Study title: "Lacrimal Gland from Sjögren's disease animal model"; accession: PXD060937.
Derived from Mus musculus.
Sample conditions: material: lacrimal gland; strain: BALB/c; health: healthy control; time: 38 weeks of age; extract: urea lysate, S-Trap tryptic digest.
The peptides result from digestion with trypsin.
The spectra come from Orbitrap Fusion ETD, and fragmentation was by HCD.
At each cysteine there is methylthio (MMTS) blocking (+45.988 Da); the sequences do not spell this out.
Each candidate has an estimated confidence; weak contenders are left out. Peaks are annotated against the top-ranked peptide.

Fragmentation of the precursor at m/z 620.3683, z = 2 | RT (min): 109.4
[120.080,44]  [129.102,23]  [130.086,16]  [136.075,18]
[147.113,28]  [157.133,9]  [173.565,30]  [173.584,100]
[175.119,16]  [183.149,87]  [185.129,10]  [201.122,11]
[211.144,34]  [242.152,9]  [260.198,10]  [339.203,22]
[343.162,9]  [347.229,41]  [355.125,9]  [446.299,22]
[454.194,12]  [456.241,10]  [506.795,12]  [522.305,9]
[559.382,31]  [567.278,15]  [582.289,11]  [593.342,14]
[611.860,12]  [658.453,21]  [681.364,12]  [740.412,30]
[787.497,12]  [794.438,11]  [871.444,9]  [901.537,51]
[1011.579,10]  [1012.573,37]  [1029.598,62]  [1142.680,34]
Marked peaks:
y1-H2O: 129.10
y1-NH3: 130.09
y1: 147.11
a2: 183.15
internal SL: 201.12
b2: 211.14
internal LQ: 242.15
y2: 260.20
b3: 339.20
internal NEV: 343.16
y3: 347.23
y4: 446.30
y9-NH3 2+: 506.80
y5: 559.38
b5: 582.29
p-NH3 2+: 611.86
y6: 658.45
b6: 681.36
y7: 787.50
b7: 794.44
y8: 901.54
y9-H2O: 1011.58
y9-NH3: 1012.57
y9: 1029.60
y10: 1142.68
Assignment: PLQNEVLVSLK 99%
Formula: C56H98N14O17
Calculated mass: 1238.7234 Da
Matched intensity: 65%
Bond coverage: 10 of 10
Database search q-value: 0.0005
Protein match: Protein LEG1 homolog (Leg1, Q8C6C9)
Observed mass: 1238.722 Da
Cleavage: one end was not made by the enzyme